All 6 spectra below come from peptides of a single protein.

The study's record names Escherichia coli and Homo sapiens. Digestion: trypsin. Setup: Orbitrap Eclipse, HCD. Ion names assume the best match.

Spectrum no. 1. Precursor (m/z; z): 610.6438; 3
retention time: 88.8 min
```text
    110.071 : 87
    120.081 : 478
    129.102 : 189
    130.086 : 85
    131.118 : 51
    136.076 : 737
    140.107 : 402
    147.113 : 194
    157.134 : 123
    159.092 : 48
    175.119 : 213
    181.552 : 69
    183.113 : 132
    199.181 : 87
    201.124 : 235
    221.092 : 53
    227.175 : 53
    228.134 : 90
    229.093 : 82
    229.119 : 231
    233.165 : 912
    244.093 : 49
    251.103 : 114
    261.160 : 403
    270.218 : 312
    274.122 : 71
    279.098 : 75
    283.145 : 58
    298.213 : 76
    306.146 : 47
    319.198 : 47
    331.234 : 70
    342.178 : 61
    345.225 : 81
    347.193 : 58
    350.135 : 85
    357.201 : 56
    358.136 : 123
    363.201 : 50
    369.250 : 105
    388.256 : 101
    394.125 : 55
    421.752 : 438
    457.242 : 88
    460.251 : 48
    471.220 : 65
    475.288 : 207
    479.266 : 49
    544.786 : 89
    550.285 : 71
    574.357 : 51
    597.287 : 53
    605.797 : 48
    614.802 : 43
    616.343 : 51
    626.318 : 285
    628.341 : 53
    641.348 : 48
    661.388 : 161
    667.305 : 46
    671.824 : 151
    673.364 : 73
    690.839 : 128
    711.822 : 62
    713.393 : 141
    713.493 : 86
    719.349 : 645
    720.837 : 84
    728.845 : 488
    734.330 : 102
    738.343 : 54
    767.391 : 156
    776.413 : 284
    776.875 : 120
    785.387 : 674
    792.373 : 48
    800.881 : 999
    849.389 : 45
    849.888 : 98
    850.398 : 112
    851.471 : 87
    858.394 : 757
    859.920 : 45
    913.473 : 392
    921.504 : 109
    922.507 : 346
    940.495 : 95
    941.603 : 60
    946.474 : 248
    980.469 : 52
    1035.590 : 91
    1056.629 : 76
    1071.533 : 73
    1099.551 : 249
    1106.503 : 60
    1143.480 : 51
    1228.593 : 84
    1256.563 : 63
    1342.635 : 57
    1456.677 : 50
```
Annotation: 110.071: imm(H), 120.081: imm(F), 129.102: y1-H2O, 130.086: y1-NH3, 147.113: y1, 159.092: imm(W), 233.165: a2, 261.160: b2, 331.234: y2, 342.178: internal INN, 358.136: internal NNE, 388.256: y3, 457.242: y8++, 471.220: internal INNE, 475.288: y4, 550.285: y9++, 574.357: y5, 605.797: y10-H2O++, 614.802: y10++, 661.388: y6, 671.824: y11++, 728.845: y12++, 776.413: y7, 776.875: y13-NH3++, 785.387: y13++, 913.473: y8, 1099.551: y9, 1228.593: y10, 1256.563: b10, 1342.635: y11, 1456.677: y12
Sequences that fit:
1) IFINNEWHDSVSGK[Propionyl]K | 90%

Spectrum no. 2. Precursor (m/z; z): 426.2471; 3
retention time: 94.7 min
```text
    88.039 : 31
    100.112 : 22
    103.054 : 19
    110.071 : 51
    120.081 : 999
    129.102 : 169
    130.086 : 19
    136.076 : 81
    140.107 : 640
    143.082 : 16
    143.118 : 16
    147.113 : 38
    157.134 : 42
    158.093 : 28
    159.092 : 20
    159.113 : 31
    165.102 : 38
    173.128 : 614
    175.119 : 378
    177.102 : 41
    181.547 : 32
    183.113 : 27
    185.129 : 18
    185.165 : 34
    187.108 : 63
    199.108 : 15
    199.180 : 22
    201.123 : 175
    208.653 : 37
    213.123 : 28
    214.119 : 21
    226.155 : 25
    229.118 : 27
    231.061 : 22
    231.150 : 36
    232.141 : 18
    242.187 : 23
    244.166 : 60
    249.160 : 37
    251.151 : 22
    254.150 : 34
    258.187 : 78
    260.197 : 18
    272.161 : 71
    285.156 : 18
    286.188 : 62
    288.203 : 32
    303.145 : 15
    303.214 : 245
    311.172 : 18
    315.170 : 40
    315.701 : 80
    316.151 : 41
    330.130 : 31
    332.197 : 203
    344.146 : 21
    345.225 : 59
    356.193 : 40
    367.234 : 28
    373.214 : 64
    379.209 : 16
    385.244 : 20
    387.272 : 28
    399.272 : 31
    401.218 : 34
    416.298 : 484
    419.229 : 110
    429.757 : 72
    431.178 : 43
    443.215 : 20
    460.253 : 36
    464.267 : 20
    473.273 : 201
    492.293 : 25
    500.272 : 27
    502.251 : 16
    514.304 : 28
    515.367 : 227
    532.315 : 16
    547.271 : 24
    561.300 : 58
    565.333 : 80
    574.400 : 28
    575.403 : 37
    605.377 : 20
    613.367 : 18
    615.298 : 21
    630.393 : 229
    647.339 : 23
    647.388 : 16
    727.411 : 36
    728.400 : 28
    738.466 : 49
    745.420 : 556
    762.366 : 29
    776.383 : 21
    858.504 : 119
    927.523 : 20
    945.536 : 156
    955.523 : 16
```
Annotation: 88.039: imm(D), 120.081: imm(F), 158.093: y1-NH3, 173.128: internal SL-CO, 175.119: y1, 183.113: internal SL-H2O, 201.123: internal SL, 208.653: y3++, 229.118: internal LD, 231.061: internal DD, 242.187: internal IK, 244.166: internal K[Propionyl]S-CO, 254.150: internal K[Propionyl]S-H2O, 258.187: y4++, 272.161: internal K[Propionyl]S, 286.188: y2-NH3, 303.214: y2, 315.170: b2-NH3, 315.701: y5++, 316.151: internal SLD, 330.130: internal DDV, 332.197: b2, 344.146: internal LDD, 367.234: internal K[Propionyl]SL-H2O, 373.214: y6++, 385.244: internal K[Propionyl]SL, 399.272: y3-NH3, 401.218: b3-H2O, 416.298: y3, 419.229: b3, 429.757: y7++, 431.178: internal SLDD, 443.215: internal LDDV, 464.267: y8-H2O++, 473.273: y8++, 500.272: internal K[Propionyl]SLD, 514.304: b4-H2O, 515.367: y4, 532.315: b4, 565.333: y9++, 613.367: y5-NH3, 630.393: y5, 647.339: b5, 727.411: y6-H2O, 728.400: y6-NH3, 745.420: y6, 762.366: b6, 858.504: y7, 927.523: y8-H2O, 945.536: y8
Sequences that fit:
1) FK[Propionyl]SLDDVIKR | 90%

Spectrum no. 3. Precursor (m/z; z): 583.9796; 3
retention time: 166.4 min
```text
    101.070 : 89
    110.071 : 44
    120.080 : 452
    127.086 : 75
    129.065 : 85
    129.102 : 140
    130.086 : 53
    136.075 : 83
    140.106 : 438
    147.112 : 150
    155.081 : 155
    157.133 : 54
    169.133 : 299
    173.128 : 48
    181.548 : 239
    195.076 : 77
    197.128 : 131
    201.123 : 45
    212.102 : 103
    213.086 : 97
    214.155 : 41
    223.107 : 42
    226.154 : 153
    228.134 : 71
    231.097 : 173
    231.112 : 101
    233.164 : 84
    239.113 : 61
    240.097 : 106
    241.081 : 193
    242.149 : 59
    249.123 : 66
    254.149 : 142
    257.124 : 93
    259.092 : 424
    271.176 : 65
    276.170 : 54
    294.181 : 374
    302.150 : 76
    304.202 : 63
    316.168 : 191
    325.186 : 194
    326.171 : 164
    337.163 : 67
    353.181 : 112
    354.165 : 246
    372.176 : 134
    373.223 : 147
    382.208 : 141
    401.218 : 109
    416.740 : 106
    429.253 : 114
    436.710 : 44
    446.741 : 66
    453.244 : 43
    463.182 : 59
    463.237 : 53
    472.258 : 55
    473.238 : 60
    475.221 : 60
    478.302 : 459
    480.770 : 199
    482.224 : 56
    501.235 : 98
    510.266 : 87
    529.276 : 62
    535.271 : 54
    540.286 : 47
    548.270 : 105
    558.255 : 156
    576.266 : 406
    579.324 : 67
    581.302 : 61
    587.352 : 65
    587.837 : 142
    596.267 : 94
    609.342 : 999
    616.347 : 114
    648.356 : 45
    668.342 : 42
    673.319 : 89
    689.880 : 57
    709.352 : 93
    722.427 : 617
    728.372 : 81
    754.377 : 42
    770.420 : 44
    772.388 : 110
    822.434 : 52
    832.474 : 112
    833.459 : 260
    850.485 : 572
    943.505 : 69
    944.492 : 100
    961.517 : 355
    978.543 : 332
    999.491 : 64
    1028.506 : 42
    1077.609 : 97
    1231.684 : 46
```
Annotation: 101.070: imm(Q), 120.080: imm(F), 127.086: internal GP-CO, 129.102: y1-H2O, 130.086: y1-NH3, 147.112: y1, 155.081: internal GP, 169.133: internal PV-CO, 197.128: internal PV, 214.155: internal QI-CO, 228.134: internal VQ, 231.097: a2, 241.081: b2-H2O, 242.149: internal QI, 254.149: internal GPV, 257.124: internal QQ, 259.092: b2, 276.170: y2-H2O, 294.181: y2, 302.150: internal FGP, 316.168: internal MK[Propionyl], 325.186: internal PVQ, 354.165: b3-H2O, 372.176: b3, 382.208: internal GPVQ, 401.218: internal FGPV, 429.253: internal IMK[Propionyl], 453.244: internal PVQQ, 463.237: internal MK[Propionyl]F, 478.302: y3, 501.235: b4-H2O, 548.270: a5, 558.255: b5-H2O, 576.266: b5, 579.324: y9-NH3++, 587.837: y9++, 609.342: y4, 616.347: y10++, 673.319: b6, 689.880: y11++, 722.427: y5, 754.377: b7-H2O, 772.388: b7, 833.459: y6-NH3, 850.485: y6, 961.517: y7-NH3, 978.543: y7, 1028.506: b9, 1077.609: y8, 1231.684: y10
Sequences that fit:
1) EEIFGPVQQIMK[Propionyl]FK | 90%

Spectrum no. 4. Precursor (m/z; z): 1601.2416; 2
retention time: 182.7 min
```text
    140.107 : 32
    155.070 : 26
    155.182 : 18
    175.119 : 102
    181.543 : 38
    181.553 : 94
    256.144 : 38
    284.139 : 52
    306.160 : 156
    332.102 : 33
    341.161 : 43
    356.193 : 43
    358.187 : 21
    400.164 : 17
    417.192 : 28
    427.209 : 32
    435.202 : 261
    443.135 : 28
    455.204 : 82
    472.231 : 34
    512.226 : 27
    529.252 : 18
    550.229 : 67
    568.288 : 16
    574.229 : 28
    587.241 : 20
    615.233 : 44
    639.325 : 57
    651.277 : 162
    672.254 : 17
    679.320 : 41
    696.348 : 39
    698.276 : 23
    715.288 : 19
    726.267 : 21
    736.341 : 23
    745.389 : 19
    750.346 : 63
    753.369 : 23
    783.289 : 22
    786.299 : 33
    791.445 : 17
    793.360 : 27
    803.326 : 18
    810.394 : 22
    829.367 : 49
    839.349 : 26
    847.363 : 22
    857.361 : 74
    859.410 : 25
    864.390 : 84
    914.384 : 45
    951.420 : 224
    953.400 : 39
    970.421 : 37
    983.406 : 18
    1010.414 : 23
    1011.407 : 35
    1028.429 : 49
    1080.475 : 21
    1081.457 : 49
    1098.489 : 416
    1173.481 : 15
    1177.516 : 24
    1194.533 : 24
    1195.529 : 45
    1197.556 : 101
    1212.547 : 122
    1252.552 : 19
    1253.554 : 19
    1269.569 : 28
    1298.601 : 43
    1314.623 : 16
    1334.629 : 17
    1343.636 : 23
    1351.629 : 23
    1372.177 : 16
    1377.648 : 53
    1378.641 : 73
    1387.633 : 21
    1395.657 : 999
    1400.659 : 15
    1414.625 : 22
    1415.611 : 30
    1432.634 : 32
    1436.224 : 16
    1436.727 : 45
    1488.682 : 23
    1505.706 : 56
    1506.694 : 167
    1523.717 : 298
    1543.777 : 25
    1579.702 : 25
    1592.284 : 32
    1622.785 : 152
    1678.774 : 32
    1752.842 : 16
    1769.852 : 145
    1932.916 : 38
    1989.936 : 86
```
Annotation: 175.119: y1, 256.144: internal PW-CO, 284.139: internal PW, 306.160: y2, 332.102: internal C[Carbamidomethyl]GGG, 341.161: internal GPW, 356.193: internal GNK[Propionyl], 417.192: y3-H2O, 435.202: y3, 455.204: internal PWGN, 550.229: y4, 574.229: b6, 639.325: internal PWGNK[Propionyl], 651.277: y5, 696.348: internal PWGNK[Propionyl]G, 750.346: y6, 829.367: a8, 839.349: b8-H2O, 847.363: y7-NH3, 857.361: b8, 864.390: y7, 914.384: b9, 951.420: y8, 1010.414: b10-H2O, 1011.407: b10-NH3, 1028.429: b10, 1080.475: y9-H2O, 1081.457: y9-NH3, 1098.489: y9, 1194.533: b11-H2O, 1195.529: b11-NH3, 1197.556: y10, 1212.547: b11, 1252.552: b12-NH3, 1253.554: b12-NH3 isotope, 1269.569: b12, 1298.601: y11, 1314.623: y22++, 1334.629: y23-NH3++, 1377.648: y12-H2O, 1378.641: y12-NH3, 1395.657: y12, 1414.625: b13-H2O, 1415.611: b13-NH3, 1432.634: b13, 1505.706: y13-H2O, 1506.694: y13-NH3, 1523.717: y13, 1579.702: b14, 1622.785: y14, 1678.774: b15, 1752.842: y15-NH3, 1769.852: y15, 1932.916: y16, 1989.936: y17
Sequences that fit:
1) LEC[Carbamidomethyl]GGGPWGNK[Propionyl]GYFVQPTVFSNVTDEMR | 90%

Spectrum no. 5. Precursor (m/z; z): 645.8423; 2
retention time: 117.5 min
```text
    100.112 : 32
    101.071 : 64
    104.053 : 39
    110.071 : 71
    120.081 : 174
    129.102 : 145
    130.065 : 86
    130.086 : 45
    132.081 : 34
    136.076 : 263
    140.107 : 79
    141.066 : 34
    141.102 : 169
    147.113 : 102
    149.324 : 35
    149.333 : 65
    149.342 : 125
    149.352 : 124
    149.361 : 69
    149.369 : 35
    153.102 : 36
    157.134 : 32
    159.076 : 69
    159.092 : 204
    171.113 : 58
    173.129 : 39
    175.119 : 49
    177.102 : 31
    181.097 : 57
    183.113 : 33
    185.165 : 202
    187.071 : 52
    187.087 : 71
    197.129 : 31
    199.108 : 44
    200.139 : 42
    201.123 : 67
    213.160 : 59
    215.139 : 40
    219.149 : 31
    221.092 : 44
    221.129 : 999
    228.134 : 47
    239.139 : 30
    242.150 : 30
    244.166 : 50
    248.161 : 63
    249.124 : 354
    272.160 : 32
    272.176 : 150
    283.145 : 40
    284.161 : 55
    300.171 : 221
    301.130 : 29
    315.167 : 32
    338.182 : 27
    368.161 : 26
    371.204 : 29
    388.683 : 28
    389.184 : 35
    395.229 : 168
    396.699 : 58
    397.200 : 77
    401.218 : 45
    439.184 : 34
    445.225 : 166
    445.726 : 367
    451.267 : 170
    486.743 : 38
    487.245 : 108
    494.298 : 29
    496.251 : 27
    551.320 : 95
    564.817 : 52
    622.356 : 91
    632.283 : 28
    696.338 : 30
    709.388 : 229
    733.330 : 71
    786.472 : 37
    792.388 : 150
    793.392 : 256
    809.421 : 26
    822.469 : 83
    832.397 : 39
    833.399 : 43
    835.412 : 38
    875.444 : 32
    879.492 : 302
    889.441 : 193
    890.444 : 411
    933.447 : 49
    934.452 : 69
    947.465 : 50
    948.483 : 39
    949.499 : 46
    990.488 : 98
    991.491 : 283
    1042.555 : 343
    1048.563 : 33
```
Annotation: 120.081: imm(F), 129.102: y1-H2O, 130.086: y1-NH3, 136.076: imm(Y), 147.113: y1, 221.129: a2, 228.134: internal AGV, 248.161: y2, 249.124: b2, 272.160: internal LSA, 315.167: internal SAGV, 368.161: internal FYG, 395.229: y3, 494.298: y4, 551.320: y5, 622.356: y6, 709.388: y7, 822.469: y8, 879.492: y9, 1042.555: y10
Sequences that fit:
1) TFYGLSAGVFTK | 99%

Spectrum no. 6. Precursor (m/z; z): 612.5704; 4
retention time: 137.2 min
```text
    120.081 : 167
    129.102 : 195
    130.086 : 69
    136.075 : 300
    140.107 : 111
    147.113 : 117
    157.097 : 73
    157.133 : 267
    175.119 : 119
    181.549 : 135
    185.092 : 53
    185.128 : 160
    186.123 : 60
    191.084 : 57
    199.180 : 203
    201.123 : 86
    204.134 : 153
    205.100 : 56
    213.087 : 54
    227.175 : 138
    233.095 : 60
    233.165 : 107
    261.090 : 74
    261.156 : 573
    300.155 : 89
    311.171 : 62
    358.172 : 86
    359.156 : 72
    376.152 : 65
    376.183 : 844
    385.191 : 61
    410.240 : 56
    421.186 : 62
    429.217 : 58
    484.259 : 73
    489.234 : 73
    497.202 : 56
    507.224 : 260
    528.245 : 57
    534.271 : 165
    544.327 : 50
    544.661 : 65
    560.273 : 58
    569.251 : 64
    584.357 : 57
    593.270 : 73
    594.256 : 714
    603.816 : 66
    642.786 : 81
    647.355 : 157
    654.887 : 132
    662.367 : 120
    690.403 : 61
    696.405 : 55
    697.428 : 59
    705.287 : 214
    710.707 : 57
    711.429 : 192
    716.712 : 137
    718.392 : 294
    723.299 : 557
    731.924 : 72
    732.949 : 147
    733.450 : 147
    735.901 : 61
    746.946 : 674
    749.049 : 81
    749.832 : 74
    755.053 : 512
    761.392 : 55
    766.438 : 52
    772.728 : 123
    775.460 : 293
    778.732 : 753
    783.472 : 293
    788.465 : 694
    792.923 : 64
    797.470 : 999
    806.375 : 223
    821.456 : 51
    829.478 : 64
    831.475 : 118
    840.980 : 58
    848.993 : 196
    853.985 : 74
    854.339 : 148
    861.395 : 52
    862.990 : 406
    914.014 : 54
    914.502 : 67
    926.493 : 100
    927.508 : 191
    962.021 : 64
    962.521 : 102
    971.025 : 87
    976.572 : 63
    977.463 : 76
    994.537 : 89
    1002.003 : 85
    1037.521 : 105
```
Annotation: 129.102: y1-H2O, 130.086: y1-NH3, 147.113: y1, 157.133: a2, 185.128: b2, 186.123: y2-H2O, 199.180: internal LI-CO, 204.134: y2, 205.100: internal TM-CO, 227.175: internal LI, 233.095: internal TM, 261.090: internal ME, 261.156: y3, 300.155: b3, 358.172: y4-H2O, 359.156: y4-NH3, 376.183: y4, 507.224: y5, 594.256: y6, 654.887: b11++, 705.287: y7-H2O, 711.429: b12++, 716.712: y19+++, 723.299: y7, 746.946: b13++, 755.053: y20+++, 761.392: y14++, 778.732: y21+++, 788.465: b14-H2O++, 797.470: b14++, 853.985: b15-H2O++, 854.339: y8, 862.990: b15++, 926.493: b8, 927.508: b16++, 962.021: b17-H2O++, 962.521: b17-NH3++, 971.025: b17++
Sequences that fit:
1) LADLIERDRLLLATMESMN[Deamidated]GGK | 99%

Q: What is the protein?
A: Aldehyde dehydrogenase 1A1 (ALDH1A1, P00352, Homo sapiens).

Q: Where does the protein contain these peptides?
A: IFINNEWHDSVSGKK (23-37), LADLIERDRLLLATMESMNGGK (92-113), LECGGGPWGNKGYFVQPTVFSNVTDEMR (368-395), EEIFGPVQQIMKFK (399-412), FKSLDDVIKR (411-420), TFYGLSAGVFTK (424-435).

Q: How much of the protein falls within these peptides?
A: 99 of 501 amino acid residues (20%).